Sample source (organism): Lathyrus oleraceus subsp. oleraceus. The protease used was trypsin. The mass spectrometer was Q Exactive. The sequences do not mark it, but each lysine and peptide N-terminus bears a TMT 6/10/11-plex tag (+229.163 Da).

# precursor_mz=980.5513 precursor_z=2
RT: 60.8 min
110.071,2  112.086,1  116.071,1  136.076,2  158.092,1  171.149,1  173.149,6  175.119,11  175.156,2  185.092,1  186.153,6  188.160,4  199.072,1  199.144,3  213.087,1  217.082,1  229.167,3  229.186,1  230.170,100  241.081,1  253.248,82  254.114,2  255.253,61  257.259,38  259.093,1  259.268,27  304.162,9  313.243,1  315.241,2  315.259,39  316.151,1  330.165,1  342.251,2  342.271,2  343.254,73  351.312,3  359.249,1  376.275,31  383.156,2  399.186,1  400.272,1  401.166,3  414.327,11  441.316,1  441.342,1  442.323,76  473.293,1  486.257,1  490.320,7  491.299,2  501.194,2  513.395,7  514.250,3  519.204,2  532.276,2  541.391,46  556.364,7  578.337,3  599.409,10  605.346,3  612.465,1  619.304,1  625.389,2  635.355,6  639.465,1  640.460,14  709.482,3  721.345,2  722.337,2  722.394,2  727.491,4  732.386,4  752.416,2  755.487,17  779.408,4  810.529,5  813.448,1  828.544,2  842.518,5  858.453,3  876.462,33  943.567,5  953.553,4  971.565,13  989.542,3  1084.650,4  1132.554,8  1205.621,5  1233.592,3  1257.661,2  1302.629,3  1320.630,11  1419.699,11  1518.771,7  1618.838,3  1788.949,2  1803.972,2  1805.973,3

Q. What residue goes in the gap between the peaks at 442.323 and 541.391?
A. The gap amounts to 99.068; the matching residue is valine (V) at residue mass 99.068.

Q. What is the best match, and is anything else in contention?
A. IVVVDSELPGSGSDK (confidence 99%)

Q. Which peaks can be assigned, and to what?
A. 376.275: y1, 491.299: y2, 578.337: y3, 635.355: y4, 722.394: y5, 779.408: y6, 876.462: y7, 989.542: y8, 1205.621: y10, 1518.771: y13, 343.254: b1, 442.323: b2, 541.391: b3, 640.460: b4, 755.487: b5, 842.518: b6, 971.565: b7, 1084.650: b8, 359.249: y1-NH3, 473.293: y2-H2O, 858.453: y7-H2O, 1302.629: y11-H2O, 953.553: b7-H2O, 315.259: a1, 414.327: a2, 513.395: a3, 612.465: a4, 727.491: a5, 943.567: a7, 171.149: VV-CO internal, 199.072: SE-H2O internal, 199.144: VV internal, 217.082: SE internal, 330.165: SEL internal, 501.194: PGSGSD internal, 230.170: cleaved tag

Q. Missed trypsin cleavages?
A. No missed sites.

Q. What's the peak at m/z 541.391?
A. The peak at m/z 541.391 is the ion b3, which here means the first 3 residues (IVV), charge 1+.

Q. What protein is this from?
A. Phospholipase D (KIW84_077038, A0A9D5A072, Pisum sativum), residues 335 to 349.